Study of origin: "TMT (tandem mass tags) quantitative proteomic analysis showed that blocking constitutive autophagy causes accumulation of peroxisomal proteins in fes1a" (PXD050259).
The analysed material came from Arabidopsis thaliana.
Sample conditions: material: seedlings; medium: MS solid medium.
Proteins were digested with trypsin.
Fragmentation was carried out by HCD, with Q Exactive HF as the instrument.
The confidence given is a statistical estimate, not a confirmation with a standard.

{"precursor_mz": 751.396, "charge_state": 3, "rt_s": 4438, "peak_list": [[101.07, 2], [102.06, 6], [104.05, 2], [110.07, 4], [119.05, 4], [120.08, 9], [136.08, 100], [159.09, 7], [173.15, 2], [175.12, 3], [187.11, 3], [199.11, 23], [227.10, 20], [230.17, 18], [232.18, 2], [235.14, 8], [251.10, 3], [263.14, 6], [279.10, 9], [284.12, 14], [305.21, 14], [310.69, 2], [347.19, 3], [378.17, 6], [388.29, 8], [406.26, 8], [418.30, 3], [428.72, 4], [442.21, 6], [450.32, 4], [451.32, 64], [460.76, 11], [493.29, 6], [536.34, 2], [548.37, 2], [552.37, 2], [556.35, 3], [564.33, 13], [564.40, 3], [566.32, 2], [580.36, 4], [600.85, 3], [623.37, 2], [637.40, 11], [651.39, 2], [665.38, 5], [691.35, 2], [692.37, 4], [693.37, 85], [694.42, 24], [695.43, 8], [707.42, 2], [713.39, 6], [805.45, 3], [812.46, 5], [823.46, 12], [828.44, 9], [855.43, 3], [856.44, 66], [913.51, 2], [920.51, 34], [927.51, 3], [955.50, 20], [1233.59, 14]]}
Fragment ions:
m/z 451.32: y1
m/z 637.40: y2
m/z 694.42: y3
m/z 823.46: y4
m/z 920.51: y5
m/z 460.76: y5(2+)
m/z 406.26: b1
m/z 493.29: b2
m/z 564.33: b3
m/z 693.37: b4
m/z 856.44: b5
m/z 955.50: b6
m/z 1233.59: b8
m/z 310.69: y2-NH3(2+)
m/z 805.45: y4-H2O
m/z 536.34: a3
m/z 665.38: a4
m/z 828.44: a5
m/z 927.51: a6
m/z 199.11: int(PE-CO)
m/z 227.10: int(PE)
m/z 235.14: int(YV-CO)
m/z 251.10: int(YD-CO)
m/z 263.14: int(YV)
m/z 279.10: int(YD)
m/z 284.12: int(PEG)
m/z 378.17: int(VYD)
m/z 102.06: E immonium
m/z 136.08: Y immonium
m/z 159.09: W immonium
m/z 305.21: intact tag
Possible identities:
1. (tmtpro)-TSAEYVYDVPEGWK(tmtpro) (prob. 0.99)
Mods: a TMTpro tag on the N-terminus and a TMTpro tag on K14; Elemental formula: C92[13C]14H156N18[15N]4O31; Intensity explained: 82%; Bond coverage: 12 of 13; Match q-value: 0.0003; Neutral mass: 2251.166 Da; Stretches of unproven order: Y7-D8